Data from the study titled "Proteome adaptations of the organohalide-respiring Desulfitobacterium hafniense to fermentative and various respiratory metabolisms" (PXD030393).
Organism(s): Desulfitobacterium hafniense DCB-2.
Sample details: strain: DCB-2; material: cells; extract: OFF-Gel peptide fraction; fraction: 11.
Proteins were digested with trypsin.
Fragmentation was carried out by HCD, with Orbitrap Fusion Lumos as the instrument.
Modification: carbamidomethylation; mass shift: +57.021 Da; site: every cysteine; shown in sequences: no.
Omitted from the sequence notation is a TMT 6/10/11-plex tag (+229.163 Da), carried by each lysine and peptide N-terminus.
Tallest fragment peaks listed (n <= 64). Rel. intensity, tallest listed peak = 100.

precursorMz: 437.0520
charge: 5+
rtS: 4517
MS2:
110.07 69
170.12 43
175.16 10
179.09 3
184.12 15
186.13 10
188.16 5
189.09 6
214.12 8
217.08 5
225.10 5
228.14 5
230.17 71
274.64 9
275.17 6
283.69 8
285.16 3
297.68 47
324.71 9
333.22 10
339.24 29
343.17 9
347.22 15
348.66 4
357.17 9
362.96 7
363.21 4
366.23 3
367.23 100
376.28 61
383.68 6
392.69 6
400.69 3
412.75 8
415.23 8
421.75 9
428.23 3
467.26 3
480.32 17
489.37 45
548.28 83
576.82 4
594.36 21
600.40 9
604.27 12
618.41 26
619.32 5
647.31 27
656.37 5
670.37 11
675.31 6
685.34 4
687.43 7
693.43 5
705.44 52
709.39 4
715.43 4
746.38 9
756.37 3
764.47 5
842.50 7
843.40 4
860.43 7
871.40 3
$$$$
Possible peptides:
1. HLNVAYHSEIKSLDP: 0.40
Neutral mass: 2180.224 Da
Labelled peaks: 367.23: b1, 230.17: whole tag, 110.07: imm. H, 297.68: b3^2, 339.24: a1, 594.36: b3, 480.32: b2, 347.22: b4^2, 184.12: b1^2, 600.40: internal EIK, 687.43: internal SEIK, 693.43: b4, 764.47: b5, 709.39: y10^2, 285.16: internal NVA